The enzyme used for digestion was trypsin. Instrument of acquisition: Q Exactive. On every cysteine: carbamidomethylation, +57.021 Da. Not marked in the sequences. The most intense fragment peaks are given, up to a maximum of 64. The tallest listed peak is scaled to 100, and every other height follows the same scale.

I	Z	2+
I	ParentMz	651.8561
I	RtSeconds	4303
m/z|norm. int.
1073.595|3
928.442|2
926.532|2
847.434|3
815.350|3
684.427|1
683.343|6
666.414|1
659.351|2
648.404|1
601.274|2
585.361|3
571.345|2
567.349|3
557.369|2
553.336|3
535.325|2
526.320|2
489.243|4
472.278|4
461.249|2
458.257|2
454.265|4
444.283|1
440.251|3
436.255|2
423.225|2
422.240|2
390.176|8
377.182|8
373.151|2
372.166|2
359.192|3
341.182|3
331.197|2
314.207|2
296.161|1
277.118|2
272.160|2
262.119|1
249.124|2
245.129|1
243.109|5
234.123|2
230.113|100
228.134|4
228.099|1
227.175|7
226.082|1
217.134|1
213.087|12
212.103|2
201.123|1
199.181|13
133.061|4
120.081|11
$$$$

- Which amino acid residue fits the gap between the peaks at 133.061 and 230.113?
  Observed 97.052, residue mass 97.053, matched to proline (P).

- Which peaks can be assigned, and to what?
  120.081: Imm-F
133.061: y1
199.181: a2
201.123: internal LS
212.103: y2-H2O
213.087: y2-NH3
217.134: internal FP-CO
227.175: b2
228.134: internal VQ
230.113: y2
234.123: internal NF-CO
243.109: internal QN
245.129: internal FP
262.119: internal NF
272.160: internal TGL
314.207: b3
359.192: internal LSTG
377.182: y3
390.176: internal QNF
444.283: a5
454.265: b5-H2O
472.278: b5
489.243: internal VQNF
557.369: a6
567.349: b6-H2O
585.361: b6
666.414: b7-H2O
684.427: b7
926.532: b9
1073.595: b10

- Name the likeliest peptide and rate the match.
  LLSTGLVQNFPN (firm, 99%)